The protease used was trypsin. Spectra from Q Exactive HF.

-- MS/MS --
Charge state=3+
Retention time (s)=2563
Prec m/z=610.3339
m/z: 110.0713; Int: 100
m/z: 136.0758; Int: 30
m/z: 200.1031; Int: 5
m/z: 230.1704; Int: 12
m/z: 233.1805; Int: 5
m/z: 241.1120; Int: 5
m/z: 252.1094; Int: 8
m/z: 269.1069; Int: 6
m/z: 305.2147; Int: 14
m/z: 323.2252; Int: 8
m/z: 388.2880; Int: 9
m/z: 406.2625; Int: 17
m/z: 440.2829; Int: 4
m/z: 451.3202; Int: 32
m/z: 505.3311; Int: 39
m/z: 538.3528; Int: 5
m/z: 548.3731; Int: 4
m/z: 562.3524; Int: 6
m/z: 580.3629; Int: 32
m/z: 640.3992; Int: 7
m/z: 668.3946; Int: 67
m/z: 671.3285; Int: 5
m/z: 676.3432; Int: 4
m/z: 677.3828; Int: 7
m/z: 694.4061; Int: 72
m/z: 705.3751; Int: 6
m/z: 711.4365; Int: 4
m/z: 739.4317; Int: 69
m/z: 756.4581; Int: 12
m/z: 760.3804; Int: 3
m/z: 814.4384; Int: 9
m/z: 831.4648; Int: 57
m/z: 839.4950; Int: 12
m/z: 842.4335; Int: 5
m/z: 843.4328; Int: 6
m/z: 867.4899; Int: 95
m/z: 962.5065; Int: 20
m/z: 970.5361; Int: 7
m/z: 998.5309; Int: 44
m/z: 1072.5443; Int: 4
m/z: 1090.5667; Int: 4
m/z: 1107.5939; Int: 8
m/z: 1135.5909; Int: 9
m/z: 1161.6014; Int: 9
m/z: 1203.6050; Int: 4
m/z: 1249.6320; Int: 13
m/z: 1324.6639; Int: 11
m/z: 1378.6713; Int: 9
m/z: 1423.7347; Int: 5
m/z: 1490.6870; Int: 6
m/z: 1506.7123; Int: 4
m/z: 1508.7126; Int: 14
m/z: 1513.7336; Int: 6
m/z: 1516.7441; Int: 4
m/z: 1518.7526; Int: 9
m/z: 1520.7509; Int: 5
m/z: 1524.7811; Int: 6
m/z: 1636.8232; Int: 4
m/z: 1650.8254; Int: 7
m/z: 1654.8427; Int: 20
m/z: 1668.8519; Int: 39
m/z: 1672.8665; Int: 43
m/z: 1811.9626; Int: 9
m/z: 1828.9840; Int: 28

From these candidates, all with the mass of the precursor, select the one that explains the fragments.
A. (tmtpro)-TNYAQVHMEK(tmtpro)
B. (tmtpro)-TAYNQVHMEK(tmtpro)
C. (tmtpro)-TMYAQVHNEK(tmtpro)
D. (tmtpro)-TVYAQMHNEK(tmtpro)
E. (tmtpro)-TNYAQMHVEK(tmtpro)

D, (tmtpro)-TVYAQMHNEK(tmtpro). The b and y ion matches total 6 for A, 6 for B, 10 for C, 18 for D and 6 for E.

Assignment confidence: 99%
Fragment matches: 110.0713 [imm H]; 136.0758 [imm Y]; 200.1031 [internal-AQ]; 241.1120 [internal-MH-CO]; 252.1094 [internal-HN]; 269.1069 [internal-MH]; 305.2147 [whole tag]; 406.2625 [b1]; 451.3202 [y1]; 505.3311 [b2]; 562.3524 [y2-H2O]; 580.3629 [y2]; 640.3992 [a3]; 668.3946 [b3]; 677.3828 [y3-NH3]; 694.4061 [y3]; 711.4365 [a4]; 739.4317 [b4]; 814.4384 [y4-NH3]; 831.4648 [y4]; 839.4950 [a5]; 867.4899 [b5]; 962.5065 [y5]; 970.5361 [a6]; 998.5309 [b6]; 1072.5443 [y6-H2O]; 1090.5667 [y6]; 1107.5939 [a7]; 1135.5909 [b7]; 1161.6014 [y7]; 1249.6320 [b8]; 1324.6639 [y8]; 1378.6713 [b9]; 1423.7347 [y9]; 1828.9840 [prec]